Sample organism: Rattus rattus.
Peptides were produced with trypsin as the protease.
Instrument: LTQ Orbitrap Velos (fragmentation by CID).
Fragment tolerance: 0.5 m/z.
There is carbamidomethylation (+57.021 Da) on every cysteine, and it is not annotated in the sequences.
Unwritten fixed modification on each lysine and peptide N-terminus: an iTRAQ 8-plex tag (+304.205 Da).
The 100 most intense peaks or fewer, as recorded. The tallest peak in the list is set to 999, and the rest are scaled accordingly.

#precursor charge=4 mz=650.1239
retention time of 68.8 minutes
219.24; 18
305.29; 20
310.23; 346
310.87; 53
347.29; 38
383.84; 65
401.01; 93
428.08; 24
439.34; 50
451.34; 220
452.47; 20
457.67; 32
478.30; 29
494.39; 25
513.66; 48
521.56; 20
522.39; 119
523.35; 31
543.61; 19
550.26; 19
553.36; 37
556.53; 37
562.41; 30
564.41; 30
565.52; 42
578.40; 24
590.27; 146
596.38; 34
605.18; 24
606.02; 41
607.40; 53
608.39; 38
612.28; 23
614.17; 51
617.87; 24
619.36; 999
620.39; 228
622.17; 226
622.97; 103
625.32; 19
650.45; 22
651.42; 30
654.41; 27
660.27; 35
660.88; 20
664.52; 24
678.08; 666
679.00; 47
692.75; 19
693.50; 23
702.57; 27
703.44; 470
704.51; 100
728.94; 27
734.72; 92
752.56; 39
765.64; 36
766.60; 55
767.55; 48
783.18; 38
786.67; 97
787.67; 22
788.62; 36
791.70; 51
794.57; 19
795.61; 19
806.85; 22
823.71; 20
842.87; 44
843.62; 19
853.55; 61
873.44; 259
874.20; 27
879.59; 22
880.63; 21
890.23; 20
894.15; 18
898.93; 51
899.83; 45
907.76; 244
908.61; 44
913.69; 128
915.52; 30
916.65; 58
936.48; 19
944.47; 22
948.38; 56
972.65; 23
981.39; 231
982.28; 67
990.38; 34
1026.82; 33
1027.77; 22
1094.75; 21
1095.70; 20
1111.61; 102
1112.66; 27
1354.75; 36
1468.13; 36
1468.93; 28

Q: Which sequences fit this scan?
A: GLDIPLLDNVINYSFPAK, almost certain, 99%

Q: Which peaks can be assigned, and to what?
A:
y1 451.34
y2 522.39
y3 619.36
y3²⁺ 310.23
y4 766.60
y5 853.55
y10²⁺ 728.94
y11²⁺ 786.67
b3 590.27
b4 703.44
b5²⁺ 401.01
b6 913.69
b7 1026.82
b10 1354.75
b10²⁺ 678.08
b11²⁺ 734.72
b13²⁺ 873.44
b14²⁺ 916.65
b14-H2O²⁺ 907.76
b15-H2O²⁺ 981.39
a3 562.41
y1+i 452.47
y2+i 523.35
y3+i 620.39
b4+i 704.51
b7+i 1027.77

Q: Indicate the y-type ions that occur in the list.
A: y1, y2, y3, y4, y5, y10 and y11.